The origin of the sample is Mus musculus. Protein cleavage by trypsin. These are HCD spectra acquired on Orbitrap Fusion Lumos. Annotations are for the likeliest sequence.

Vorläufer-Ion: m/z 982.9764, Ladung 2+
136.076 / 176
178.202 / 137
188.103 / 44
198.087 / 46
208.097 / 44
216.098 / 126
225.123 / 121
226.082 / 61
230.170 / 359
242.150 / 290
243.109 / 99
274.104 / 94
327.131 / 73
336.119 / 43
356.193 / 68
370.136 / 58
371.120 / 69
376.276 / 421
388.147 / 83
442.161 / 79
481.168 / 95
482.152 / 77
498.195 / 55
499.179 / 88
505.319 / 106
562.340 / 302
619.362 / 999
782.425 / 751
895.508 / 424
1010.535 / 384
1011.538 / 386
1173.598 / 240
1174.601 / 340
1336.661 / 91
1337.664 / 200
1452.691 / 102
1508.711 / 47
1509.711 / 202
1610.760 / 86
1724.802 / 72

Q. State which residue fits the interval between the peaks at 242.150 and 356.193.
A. The two peaks differ by 114.043; this matches asparagine (N), residue mass 114.043.

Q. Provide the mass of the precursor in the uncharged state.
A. 1963.938 Da [(m/z − 1.00728) × 2].

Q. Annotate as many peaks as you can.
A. immonium Y (136.076) | int. NT-CO (188.103) | int. NT-H2O (198.087) | int. NT (216.098) | b(2)-NH3+ (225.123) | tag ion (230.170) | b(2)+ (242.150) | int. QN (243.109) | int. TGD (274.104) | int. YY (327.131) | int. GDY (336.119) | b(3)+ (356.193) | y(1)+ (376.276) | int. NTGD (388.147) | int. DYY (442.161) | int. GDYY (499.179) | y(2)+ (505.319) | y(3)+ (562.340) | y(4)+ (619.362) | y(5)+ (782.425) | y(6)+ (895.508) | y(7)+ (1010.535) | y(7)+ iso1 (1011.538) | y(8)+ (1173.598) | y(8)+ iso1 (1174.601) | y(9)+ (1336.661) | y(11)+ (1508.711)

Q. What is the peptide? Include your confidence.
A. IQNTGDYYDLYGGEK(tmt)
Match probability: 0.99

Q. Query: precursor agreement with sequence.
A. Since the calculated m/z is 982.9756, the error works out to +0.8 ppm.

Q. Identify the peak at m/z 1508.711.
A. m/z 1508.711 is y(11)+: the last 11 residues (GDYYDLYGGEK), charge 1+.

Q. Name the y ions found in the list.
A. y1, y2, y3, y4, y5, y6, y7, y8, y9 and y11.

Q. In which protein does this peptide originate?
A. Tyrosine-protein phosphatase non-receptor type 11 (Ptpn11, P35235), residues 56 to 70.